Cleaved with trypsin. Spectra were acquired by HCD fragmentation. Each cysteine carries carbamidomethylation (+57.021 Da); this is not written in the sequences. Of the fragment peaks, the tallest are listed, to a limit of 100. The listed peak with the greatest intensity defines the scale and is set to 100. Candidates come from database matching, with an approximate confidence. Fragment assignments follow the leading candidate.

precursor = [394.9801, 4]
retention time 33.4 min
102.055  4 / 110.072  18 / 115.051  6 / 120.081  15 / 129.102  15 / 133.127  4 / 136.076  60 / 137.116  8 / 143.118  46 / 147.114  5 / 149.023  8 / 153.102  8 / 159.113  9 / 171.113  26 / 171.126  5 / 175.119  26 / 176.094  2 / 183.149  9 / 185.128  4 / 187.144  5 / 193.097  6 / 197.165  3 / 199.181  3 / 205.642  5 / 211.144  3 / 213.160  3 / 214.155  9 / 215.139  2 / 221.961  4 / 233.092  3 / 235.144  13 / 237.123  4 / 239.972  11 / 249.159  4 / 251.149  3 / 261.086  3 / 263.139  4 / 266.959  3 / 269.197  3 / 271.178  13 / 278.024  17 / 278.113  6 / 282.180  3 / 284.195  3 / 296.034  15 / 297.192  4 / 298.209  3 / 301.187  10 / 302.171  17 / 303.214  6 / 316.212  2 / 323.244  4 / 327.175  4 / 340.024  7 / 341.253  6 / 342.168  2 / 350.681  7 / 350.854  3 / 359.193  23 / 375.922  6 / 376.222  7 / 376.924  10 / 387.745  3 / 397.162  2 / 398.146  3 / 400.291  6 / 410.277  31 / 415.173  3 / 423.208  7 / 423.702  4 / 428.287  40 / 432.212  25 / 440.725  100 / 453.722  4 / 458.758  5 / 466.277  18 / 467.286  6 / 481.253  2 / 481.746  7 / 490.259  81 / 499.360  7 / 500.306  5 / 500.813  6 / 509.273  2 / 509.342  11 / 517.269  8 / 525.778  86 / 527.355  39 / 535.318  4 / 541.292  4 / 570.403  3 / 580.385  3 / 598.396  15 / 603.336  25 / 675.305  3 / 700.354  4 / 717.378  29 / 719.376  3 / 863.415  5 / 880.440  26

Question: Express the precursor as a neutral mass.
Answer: With 1.00728 as the proton mass, (m/z − 1.00728) × 4 = 1575.891 Da.

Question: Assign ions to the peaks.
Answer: 175.119 [y1 +R] | 303.214 [y2 +K] | 466.277 [y3 +Y] | 603.336 [y4 +H] | 302.171 [y4^2+] | 717.378 [y5 +N] | 359.193 [y5^2+] | 880.440 [y6 +Y] | 440.725 [y6^2+] | 490.259 [y7^2+ +V] | 327.175 [y7^3+] | 525.778 [y8^2+ +A] | 350.854 [y8^3+] | 341.253 [b3 +KVL] | 428.287 [b4 +S] | 527.355 [b5 +V] | 598.396 [b6 +A] | 700.354 [y5-NH3] | 350.681 [y5-NH3^2+] | 863.415 [y6-NH3] | 432.212 [y6-NH3^2+] | 481.746 [y7-NH3^2+] | 517.269 [y8-NH3^2+] | 211.144 [b2-NH3] | 323.244 [b3-H2O] | 410.277 [b4-H2O] | 205.642 [b4-H2O^2+] | 509.342 [b5-H2O] | 580.385 [b6-H2O] | 400.291 [a4] | 499.360 [a5] | 143.118 [int(VA-CO)] | 171.113 [int(VA)] | 213.160 [int(VL)] | 235.144 [int(VY-CO)] | 263.139 [int(VY)] | 278.113 [int(YN)] | 415.173 [int(YNH)] | 110.072 [Imm-H] | 136.076 [Imm-Y]

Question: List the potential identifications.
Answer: KVLSVAVYNHYKR
Estimated confidence: almost certain
Lower-ranked matches: none found

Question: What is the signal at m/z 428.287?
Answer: m/z 428.287 corresponds to b4, i.e. the first 4 residues (KVLS), charge 1+.

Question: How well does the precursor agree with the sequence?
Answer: We calculate m/z 394.9794, so the error is +1.7 ppm.

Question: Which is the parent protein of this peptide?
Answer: ATP-dependent clpX-like chaperone, mitochondrial (CLPX, O76031), residues 188 to 200.

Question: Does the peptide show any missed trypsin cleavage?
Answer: The chain stayed uncut after K1 and K12, which makes 2.